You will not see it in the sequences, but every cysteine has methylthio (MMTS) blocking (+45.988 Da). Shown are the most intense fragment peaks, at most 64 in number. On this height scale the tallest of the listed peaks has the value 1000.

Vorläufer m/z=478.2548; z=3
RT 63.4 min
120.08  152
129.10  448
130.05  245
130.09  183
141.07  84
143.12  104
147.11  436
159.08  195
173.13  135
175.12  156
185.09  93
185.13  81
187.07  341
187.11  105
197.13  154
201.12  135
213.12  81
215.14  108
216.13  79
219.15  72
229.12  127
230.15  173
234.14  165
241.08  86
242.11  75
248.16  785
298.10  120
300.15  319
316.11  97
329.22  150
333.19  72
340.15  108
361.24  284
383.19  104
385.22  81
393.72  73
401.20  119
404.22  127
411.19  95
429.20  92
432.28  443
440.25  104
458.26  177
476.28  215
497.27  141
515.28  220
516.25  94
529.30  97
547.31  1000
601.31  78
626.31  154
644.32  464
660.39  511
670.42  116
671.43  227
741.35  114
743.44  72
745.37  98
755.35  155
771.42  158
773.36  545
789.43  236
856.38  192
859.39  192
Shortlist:
* KSLEGEELDALTK: very strong
Elemental formula: C61H105N15O24 | Calculated monoisotopic mass: 1431.7457 Da | Precursor mass error: -2.2 ppm | Intensity explained: 73% | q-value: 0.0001 | Protein: Malate dehydrogenase (AXG93_4905s1040, A0A176VHL4) | Residues: 226-238 | Measured neutral mass: 1431.743 Da | Stretches of unproven order: K1-S2
Marked peaks: [(129.10, "y1-18"), (130.09, "y1-17"), (147.11, "y1"), (159.08, "internal EG-28"), (173.13, "internal SL-28"), (185.13, "internal AL"), (187.07, "internal EG"), (197.13, "internal LT-18"), (201.12, "internal SL"), (215.14, "internal LT"), (216.13, "b2"), (229.12, "internal LD"), (230.15, "y2-18"), (248.16, "y2"), (298.10, "internal EGE-18"), (300.15, "internal LEG"), (316.11, "internal EGE"), (329.22, "b3"), (361.24, "y3"), (401.20, "internal DALT"), (429.20, "internal LEGE"), (432.28, "y4"), (440.25, "b4-18"), (458.26, "b4"), (497.27, "b5-18"), (515.28, "b5"), (529.30, "y5-18"), (547.31, "y5"), (626.31, "b6-18"), (644.32, "b6"), (660.39, "y6"), (745.37, "a7"), (755.35, "b7-18"), (771.42, "y7-18"), (773.36, "b7"), (789.43, "y7")]

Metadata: Species: Marchantia polymorpha. enzyme=trypsin. Setup: Orbitrap Exploris 480, HCD.